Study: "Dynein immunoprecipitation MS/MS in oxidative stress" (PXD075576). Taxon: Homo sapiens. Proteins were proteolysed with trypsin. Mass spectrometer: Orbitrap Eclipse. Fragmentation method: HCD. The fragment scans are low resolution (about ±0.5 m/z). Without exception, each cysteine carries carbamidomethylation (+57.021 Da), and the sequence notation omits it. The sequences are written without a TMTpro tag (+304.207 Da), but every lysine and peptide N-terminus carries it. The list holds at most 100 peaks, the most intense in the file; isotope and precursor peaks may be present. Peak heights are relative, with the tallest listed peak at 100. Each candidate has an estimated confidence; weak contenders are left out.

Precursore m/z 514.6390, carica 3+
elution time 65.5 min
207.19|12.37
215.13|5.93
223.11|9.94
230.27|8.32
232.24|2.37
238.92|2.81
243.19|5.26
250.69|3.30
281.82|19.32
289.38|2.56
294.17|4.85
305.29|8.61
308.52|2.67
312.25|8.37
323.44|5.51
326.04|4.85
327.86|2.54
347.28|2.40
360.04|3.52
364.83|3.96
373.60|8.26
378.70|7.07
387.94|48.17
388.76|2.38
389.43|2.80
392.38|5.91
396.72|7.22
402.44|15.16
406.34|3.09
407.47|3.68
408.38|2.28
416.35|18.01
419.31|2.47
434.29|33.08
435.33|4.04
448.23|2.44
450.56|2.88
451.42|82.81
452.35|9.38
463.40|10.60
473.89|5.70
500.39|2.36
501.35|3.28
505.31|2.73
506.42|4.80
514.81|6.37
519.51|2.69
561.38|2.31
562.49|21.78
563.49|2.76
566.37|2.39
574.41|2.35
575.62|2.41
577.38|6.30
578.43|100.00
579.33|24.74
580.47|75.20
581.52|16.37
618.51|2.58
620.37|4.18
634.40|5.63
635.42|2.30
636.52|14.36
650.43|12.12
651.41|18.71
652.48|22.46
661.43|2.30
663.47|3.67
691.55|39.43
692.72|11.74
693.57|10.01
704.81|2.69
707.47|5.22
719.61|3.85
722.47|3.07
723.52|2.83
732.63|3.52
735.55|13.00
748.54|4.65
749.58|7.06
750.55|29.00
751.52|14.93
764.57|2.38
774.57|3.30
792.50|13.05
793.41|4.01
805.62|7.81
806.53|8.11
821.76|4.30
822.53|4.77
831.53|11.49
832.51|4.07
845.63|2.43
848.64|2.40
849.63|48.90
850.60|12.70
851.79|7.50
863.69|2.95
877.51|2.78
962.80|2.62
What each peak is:
387.94 → b5-18^2
392.38 → b1
416.35 → b6-18^2
451.42 → y1
452.35 → y1+i
463.40 → b2
562.49 → y2-18
578.43 → b3
579.33 → b3+i
580.47 → y2
581.52 → y2+i
691.55 → b4
692.72 → b4+i
693.57 → y3
750.55 → y4
751.52 → y4+i
792.50 → b5
793.41 → b5+i
831.53 → b6-18
832.51 → b6-18+i
849.63 → b6
850.60 → b6+i
Interpretation: SADLTGLEK
Match probability: 99%
Runners-up: none found
Molecular formula: C55[13C]14H118N12[15N]4O22 | Mass error: -0.4 ppm | Backbone bonds with an ion: 8 of 8 | From protein: Laminin subunit beta-3 (LAMB3, Q13751) | Location: 1144-1152